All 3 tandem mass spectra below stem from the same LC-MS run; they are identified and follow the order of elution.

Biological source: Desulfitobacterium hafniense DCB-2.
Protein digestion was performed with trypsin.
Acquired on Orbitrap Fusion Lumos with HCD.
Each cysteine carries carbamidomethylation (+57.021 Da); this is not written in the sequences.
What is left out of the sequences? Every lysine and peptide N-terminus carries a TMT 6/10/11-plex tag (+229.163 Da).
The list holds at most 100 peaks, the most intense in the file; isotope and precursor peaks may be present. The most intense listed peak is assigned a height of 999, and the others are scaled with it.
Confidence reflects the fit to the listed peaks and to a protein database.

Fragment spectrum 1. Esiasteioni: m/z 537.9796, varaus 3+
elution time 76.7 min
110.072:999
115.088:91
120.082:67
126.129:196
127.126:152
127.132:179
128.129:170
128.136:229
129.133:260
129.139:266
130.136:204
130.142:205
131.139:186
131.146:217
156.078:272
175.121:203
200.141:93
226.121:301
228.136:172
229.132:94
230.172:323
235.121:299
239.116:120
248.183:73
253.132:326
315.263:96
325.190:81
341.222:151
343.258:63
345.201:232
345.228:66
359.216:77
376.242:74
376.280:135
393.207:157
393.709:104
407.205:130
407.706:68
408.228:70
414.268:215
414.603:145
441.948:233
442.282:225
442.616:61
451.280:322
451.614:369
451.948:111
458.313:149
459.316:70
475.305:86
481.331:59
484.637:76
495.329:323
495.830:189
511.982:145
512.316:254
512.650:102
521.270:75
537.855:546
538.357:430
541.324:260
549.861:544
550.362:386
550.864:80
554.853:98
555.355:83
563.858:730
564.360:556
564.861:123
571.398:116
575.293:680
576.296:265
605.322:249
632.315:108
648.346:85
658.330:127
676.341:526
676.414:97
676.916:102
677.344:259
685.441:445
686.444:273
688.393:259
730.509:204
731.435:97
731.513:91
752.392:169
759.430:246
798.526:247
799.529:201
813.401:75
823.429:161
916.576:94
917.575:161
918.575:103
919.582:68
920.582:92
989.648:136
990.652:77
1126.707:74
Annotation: y1 +R = 175.121 | y3 +VA = 345.228 | y4 +L = 458.313 | y5 +I = 571.398 | y6 +N = 685.441 | y7 +I = 798.526 | b1 +E = 359.216 | b3 +TD = 575.293 | b4 +T = 676.341 | b5 +H = 813.401 | b5^2+ = 407.205 | y2-NH3 = 229.132 | b4-H2O = 658.330 | a4 = 648.346 | int INI = 341.222 | H immonium = 110.072 | intact tag = 230.172 | tag reporter = 126.129 | tag reporter = 127.126 | tag reporter = 127.132 | tag reporter = 128.129 | tag reporter = 128.136 | tag reporter = 129.133 | tag reporter = 129.139 | tag reporter = 130.136 | tag reporter = 130.142 | tag reporter = 131.139 | tag reporter = 131.146 | b5^2+ isotope = 407.706 | y4 isotope = 459.316 | b3 isotope = 576.296 | b4 isotope = 677.344 | y6 isotope = 686.444 | y7 isotope = 799.529
Candidates:
1. ETDTHINILVAR via the M+1 peak (0.99)

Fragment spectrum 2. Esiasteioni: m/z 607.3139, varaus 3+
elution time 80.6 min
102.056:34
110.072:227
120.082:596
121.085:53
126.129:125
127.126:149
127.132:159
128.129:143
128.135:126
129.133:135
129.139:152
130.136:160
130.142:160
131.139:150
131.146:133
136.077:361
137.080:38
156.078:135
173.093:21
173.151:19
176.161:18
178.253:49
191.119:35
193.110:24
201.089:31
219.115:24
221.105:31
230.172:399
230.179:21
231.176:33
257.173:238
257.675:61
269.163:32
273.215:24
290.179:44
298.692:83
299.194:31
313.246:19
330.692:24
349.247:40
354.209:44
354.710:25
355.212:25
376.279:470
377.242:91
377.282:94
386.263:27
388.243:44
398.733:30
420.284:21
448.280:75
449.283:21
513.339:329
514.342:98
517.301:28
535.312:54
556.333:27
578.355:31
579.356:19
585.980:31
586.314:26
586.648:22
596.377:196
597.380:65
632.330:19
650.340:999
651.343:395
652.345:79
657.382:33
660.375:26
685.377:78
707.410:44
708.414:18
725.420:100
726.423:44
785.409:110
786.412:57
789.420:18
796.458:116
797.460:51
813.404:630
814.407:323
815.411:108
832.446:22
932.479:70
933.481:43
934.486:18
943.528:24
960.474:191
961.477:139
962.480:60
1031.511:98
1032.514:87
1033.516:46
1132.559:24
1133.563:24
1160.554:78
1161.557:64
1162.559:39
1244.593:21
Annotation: y1 +K = 376.279 | y2 +H = 513.339 | y2^2+ = 257.173 | y3 +M[Oxidation] = 660.375 | y3^2+ = 330.692 | y4 +E = 789.420 | b1 +F = 377.242 | b2 +A = 448.280 | b3 +S = 535.312 | b4 +D = 650.340 | b5 +Y = 813.404 | b6 +F = 960.474 | b7 +A = 1031.511 | b8 +E = 1160.554 | y3-CH4SO = 596.377 | y3-CH4SO^2+ = 298.692 | y4-CH4SO = 725.420 | y5-CH4SO = 796.458 | y6-CH4SO = 943.528 | b3-H2O = 517.301 | b4-H2O = 632.330 | a1 = 349.247 | a2 = 420.284 | a5 = 785.409 | a6 = 932.479 | a8 = 1132.559 | precursor-CH4SO^3+ = 585.980 | int AE-CO = 173.093 | int FA-CO = 191.119 | int AE = 201.089 | int FA = 219.115 | E immonium = 102.056 | H immonium = 110.072 | F immonium = 120.082 | Y immonium = 136.077 | intact tag = 230.172 | tag reporter = 126.129 | tag reporter = 127.126 | tag reporter = 127.132 | tag reporter = 128.129 | tag reporter = 128.135 | tag reporter = 129.133 | tag reporter = 129.139 | tag reporter = 130.136 | tag reporter = 130.142 | tag reporter = 131.139 | tag reporter = 131.146 | F immonium isotope = 121.085 | Y immonium isotope = 137.080 | intact tag isotope = 231.176 | y2^2+ isotope = 257.675 | y3-CH4SO^2+ isotope = 299.194 | y1 isotope = 377.282 | b2 isotope = 449.283 | y2 isotope = 514.342 | precursor-CH4SO^3+ isotope = 586.314 | precursor-CH4SO^3+ 2nd isotope = 586.648 | y3-CH4SO isotope = 597.380 | b4 isotope = 651.343 | b4 2nd isotope = 652.345 | y4-CH4SO isotope = 726.423 | a5 isotope = 786.412 | y5-CH4SO isotope = 797.460 | b5 isotope = 814.407 | b5 2nd isotope = 815.411 | a6 isotope = 933.481 | a6 2nd isotope = 934.486 | b6 isotope = 961.477 | b6 2nd isotope = 962.480 | b7 isotope = 1032.514 | b7 2nd isotope = 1033.516 | a8 isotope = 1133.563 | b8 isotope = 1161.557 | b8 2nd isotope = 1162.559
Candidates:
1. FASDYFAEM[Oxidation]HK (0.99)

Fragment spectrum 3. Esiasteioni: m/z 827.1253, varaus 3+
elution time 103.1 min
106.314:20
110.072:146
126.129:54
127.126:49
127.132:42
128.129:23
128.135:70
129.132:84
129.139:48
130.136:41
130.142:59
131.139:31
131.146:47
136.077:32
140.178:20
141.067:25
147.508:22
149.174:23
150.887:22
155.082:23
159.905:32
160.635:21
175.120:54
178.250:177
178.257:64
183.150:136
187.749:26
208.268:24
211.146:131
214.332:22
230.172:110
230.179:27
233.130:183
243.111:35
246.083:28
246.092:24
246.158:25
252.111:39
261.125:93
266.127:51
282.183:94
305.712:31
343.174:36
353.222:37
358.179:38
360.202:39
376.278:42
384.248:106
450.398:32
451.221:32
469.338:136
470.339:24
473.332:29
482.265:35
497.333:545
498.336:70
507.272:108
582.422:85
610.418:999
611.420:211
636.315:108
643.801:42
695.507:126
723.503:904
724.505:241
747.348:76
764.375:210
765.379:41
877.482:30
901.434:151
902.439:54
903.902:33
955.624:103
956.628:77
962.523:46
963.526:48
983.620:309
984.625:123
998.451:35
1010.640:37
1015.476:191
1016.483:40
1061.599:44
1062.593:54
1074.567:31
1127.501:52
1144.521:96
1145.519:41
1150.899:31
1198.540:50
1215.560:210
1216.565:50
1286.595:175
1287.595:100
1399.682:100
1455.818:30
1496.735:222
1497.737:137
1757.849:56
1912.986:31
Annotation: y1 +R = 175.120 | y2 +A = 246.158 | y3 +N = 360.202 | y4 +F = 507.272 | y5 +E = 636.315 | y6 +Q = 764.375 | y7 +H = 901.434 | y7^2+ = 451.221 | y8 +N = 1015.476 | y9 +E = 1144.521 | y10 +A = 1215.560 | y11 +A = 1286.595 | y11^2+ = 643.801 | y12 +L = 1399.682 | y13 +P = 1496.735 | b2 +PG = 384.248 | b3 +I = 497.333 | b4 +L = 610.418 | b5 +I = 723.503 | b7 +PY = 983.620 | y3-NH3 = 343.174 | y6-NH3 = 747.348 | y8-NH3 = 998.451 | y9-NH3 = 1127.501 | y10-NH3 = 1198.540 | a3 = 469.338 | a4 = 582.422 | a5 = 695.507 | a7 = 955.624 | int IP-CO = 183.150 | int IP = 211.146 | int PY-CO = 233.130 | int NH = 252.111 | int PY = 261.125 | int HQ = 266.127 | int PLA = 282.183 | int PLAA = 353.222 | int PYP = 358.179 | int PLAAE = 482.265 | H immonium = 110.072 | Y immonium = 136.077 | intact tag = 230.172 | tag reporter = 126.129 | tag reporter = 127.126 | tag reporter = 127.132 | tag reporter = 128.129 | tag reporter = 128.135 | tag reporter = 129.132 | tag reporter = 129.139 | tag reporter = 130.136 | tag reporter = 130.142 | tag reporter = 131.139 | tag reporter = 131.146 | a3 isotope = 470.339 | b3 isotope = 498.336 | b4 isotope = 611.420 | b5 isotope = 724.505 | y6 isotope = 765.379 | y7 isotope = 902.439 | a7 isotope = 956.628 | b7 isotope = 984.625 | y8 isotope = 1016.483 | y9 isotope = 1145.519 | y10 isotope = 1216.565 | y11 isotope = 1287.595 | y13 isotope = 1497.737
Candidates:
1. PGILIPYPLAAENHQEFNAR (0.99)